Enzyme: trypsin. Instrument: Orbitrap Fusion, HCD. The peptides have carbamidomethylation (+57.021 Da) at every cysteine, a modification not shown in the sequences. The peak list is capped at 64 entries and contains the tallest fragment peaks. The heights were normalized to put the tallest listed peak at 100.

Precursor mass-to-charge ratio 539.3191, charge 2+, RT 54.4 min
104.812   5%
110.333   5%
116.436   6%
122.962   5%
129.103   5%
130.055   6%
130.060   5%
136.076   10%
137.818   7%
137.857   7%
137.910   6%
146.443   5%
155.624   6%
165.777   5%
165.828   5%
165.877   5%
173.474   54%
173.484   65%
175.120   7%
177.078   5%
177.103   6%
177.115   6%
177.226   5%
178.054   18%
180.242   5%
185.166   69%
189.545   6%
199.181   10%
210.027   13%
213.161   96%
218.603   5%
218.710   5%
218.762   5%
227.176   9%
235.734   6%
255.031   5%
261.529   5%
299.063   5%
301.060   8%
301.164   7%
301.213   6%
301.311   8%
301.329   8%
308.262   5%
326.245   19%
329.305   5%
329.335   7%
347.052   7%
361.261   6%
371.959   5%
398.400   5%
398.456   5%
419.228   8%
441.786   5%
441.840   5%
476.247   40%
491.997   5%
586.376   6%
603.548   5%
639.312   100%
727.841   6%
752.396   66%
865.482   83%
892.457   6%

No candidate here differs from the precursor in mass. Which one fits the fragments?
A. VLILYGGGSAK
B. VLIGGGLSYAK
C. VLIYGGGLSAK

A.

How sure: high, 99%
Peaks accounted for:
419.228: y5+
476.247: y6+
639.312: y7+
752.396: y8+
865.482: y9+
213.161: b2+
326.245: b3+
129.103: y1-H2O+
185.166: a2+
199.181: internal LI-CO
227.176: internal LI
136.076: imm. Y